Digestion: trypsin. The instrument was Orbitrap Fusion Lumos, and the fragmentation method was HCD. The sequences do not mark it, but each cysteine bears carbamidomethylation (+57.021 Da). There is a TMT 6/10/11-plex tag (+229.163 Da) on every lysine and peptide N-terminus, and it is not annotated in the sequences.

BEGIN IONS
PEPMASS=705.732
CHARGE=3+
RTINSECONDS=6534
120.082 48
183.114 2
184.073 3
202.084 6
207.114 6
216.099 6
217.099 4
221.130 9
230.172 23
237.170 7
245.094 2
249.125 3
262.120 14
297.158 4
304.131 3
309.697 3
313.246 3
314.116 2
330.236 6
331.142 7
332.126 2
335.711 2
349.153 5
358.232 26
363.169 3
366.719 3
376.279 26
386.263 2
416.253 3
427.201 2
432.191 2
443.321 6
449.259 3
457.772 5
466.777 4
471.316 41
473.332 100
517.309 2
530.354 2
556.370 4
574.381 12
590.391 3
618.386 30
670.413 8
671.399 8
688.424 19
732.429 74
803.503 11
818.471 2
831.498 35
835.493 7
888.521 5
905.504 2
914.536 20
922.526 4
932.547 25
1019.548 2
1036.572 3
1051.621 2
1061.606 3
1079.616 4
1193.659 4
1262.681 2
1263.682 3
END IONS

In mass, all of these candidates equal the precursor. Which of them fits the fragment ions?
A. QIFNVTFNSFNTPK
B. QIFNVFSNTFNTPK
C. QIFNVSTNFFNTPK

It's A: QIFNVTFNSFNTPK.

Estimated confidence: 0.99
Explained peaks: 473.332 y2 | 732.429 b4 | 120.082 imm. F | 471.316 b2 | 831.498 b5 | 618.386 b3 | 358.232 b1 | 376.279 y1 | 932.547 b6 | 230.172 intact tag | 914.536 b6-H2O | 688.424 y4 | 262.120 int FN | 574.381 y3 | 803.503 a5 | 221.130 int TF-CO | 670.413 y4-H2O | 671.399 y4-NH3 | 835.493 y5 | 331.142 int FNS-H2O | 237.170 y2++ | 216.099 int NT | 202.084 int NS | 443.321 a2 | 330.236 a1 | 349.153 int FNS | 922.526 y6 | 1079.616 b7 | 556.370 y3-H2O | 1193.659 b8 | 1061.606 b7-H2O | 249.125 int TF | 590.391 a3 | 1263.682 b9-H2O isotope | 363.169 int TFN | 1036.572 y7 | 184.073 int NS-H2O | 1019.548 y7-NH3 | 1051.621 a7 | 1262.681 b9-H2O | 818.471 y5-NH3 | 335.711 y4-H2O++ | 905.504 y6-NH3